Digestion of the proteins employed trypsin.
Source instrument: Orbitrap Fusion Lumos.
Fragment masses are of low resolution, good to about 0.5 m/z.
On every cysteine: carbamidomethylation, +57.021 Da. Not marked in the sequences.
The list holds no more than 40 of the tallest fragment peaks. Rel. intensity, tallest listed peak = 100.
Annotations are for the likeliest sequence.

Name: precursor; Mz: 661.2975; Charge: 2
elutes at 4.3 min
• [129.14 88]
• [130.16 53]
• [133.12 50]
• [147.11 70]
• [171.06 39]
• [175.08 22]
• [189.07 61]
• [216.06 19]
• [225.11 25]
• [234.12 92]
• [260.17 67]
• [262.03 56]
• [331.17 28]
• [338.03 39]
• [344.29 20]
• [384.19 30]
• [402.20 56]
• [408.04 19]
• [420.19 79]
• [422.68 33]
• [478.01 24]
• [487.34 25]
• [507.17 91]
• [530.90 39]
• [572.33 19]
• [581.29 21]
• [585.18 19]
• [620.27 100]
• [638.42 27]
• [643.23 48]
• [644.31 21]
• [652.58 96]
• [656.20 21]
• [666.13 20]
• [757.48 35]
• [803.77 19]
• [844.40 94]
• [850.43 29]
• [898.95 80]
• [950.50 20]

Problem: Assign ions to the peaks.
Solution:
ion	m/z
y1	147.11
y2	260.17
y3	420.19
y4	507.17
y5	620.27
y6	757.48
y7	844.40
y7 2+	422.68
y8 2+	487.34
y9 2+	530.90
y10 2+	581.29
b2	262.03
b4	478.01
b7 2+	408.04
y1-H2O	129.14
y3-H2O	402.20
y10-H2O 2+	572.33
b3-H2O	331.17
a1	133.12
a2	234.12
prec-H2O 2+	652.58

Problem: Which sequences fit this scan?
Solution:
#1 CTSESHLSCLK (very strong)

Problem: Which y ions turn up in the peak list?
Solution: y1, y2, y3, y4, y5, y6, y7, y8, y9 and y10.

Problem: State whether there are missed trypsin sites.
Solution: Missed sites: 0.